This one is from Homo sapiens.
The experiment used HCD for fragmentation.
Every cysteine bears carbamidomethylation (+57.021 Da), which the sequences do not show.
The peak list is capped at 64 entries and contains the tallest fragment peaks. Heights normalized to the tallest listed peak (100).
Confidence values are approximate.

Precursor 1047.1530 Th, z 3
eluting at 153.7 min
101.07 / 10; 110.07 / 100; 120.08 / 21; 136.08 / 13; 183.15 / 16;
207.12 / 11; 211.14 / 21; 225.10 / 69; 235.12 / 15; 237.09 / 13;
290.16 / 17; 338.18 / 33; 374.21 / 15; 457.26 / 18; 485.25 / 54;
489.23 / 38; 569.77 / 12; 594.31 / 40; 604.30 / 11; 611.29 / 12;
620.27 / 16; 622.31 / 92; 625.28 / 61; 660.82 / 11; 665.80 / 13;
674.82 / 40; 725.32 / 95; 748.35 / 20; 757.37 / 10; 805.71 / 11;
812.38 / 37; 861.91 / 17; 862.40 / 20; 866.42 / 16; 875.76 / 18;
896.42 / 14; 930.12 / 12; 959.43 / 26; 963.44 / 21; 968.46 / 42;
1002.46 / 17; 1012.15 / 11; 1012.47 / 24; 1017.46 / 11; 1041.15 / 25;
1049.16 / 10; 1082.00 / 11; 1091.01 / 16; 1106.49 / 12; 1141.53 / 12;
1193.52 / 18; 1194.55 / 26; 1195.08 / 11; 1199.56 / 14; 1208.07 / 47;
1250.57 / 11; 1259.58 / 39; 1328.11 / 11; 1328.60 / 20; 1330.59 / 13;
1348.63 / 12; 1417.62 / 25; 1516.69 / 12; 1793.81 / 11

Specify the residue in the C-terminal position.
Serine (S)

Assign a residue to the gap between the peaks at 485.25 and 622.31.
The gap equals 137.06 and corresponds to histidine (H), which has a residue mass of 137.06.

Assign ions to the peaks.
101.07  Q immonium
110.07  H immonium
120.08  F immonium
136.08  Y immonium
183.15  int(PL-CO)
207.12  int(HP-CO)
211.14  int(PL)
225.10  b2
235.12  int(HP)
237.09  y2
338.18  b3
374.21  int(PLY)
457.26  a4
485.25  b4
489.23  int(PLYD)
594.31  a5
604.30  b5-H2O
620.27  int(PLYDM)
622.31  b5
625.28  b11(2+)
665.80  y11(2+)
674.82  b12(2+)
725.32  y6
748.35  b13(2+)
812.38  b14(2+)
861.91  b15(2+)
896.42  y15(2+)
959.43  y8
963.44  b8
1017.46  b18(2+)
1041.15  prec-H2O(3+)
1082.00  b19-H2O(2+)
1091.01  b19(2+)
1106.49  y9
1193.52  y10
1199.56  b21-NH3(2+)
1208.07  b21(2+)
1250.57  y22-H2O(2+)
1259.58  y22(2+)
1328.11  y23(2+)
1330.59  y11
1348.63  b12
1417.62  y12
1516.69  y13

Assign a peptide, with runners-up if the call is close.
* HSLFHPEDTGQVFQVSHSFPHPLYDMS - 0.99

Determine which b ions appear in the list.
b2, b3, b4, b5, b8, b11, b12, b13, b14, b15, b18, b19 and b21.

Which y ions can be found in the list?
y2, y6, y8, y9, y10, y11, y12, y13, y15, y22 and y23.

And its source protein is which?
Prostate-specific antigen (KLK3, P07288), residues 78 to 104.

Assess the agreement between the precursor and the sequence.
Expected m/z 1047.1504; deviation +2.5 ppm.